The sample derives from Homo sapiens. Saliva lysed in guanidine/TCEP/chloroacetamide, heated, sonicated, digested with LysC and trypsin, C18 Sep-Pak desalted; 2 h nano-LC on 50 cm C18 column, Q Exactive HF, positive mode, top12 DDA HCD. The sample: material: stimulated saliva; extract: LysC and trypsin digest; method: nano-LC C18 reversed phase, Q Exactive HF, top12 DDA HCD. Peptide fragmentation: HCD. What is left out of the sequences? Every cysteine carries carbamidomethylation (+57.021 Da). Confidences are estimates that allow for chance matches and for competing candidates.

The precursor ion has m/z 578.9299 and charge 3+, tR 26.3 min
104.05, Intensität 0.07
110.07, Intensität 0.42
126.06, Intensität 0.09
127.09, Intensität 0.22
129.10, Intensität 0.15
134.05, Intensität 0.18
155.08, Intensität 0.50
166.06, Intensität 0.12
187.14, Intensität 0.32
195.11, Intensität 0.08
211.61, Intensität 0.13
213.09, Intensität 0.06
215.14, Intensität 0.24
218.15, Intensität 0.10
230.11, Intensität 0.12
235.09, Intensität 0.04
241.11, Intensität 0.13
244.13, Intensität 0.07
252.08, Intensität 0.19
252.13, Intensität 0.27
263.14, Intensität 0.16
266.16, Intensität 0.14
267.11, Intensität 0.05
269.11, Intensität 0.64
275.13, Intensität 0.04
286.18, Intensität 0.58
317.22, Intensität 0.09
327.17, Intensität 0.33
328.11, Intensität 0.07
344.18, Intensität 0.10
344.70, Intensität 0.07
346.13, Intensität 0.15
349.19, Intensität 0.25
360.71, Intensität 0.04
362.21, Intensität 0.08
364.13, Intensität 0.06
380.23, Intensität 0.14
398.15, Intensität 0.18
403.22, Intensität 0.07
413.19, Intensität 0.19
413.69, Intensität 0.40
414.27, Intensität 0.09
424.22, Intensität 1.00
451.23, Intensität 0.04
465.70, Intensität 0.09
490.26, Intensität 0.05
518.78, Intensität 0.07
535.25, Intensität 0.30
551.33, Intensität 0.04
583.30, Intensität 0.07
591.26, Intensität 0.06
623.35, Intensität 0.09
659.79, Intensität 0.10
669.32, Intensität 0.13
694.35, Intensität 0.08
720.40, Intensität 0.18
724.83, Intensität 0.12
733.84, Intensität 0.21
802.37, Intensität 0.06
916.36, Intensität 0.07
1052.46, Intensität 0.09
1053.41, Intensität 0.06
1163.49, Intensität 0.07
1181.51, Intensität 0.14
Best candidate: MHEGDEGPGHHHKPGL
How sure: near certain, 99%
Modified residues: none | Molecular formula: C73H107N25O23S | Calculated mass: 1733.7692 Da | Matched intensity: 32% | Backbone bonds with an ion: 10 of 15
Peak identities:
imm(M): 104.05
imm(H): 110.07
a2: 241.11
b2: 269.11
y3: 286.18
y6 2+: 344.70
b3: 398.15
HHK internal: 403.22
y4: 414.27
y9 2+: 490.26
y10 2+: 518.78
y15 3+: 535.25
y5: 551.33
y11 2+: 583.30
y13 2+: 669.32
PGHHHK internal: 694.35
y14-H2O 2+: 724.83
y14 2+: 733.84
y15 2+: 802.37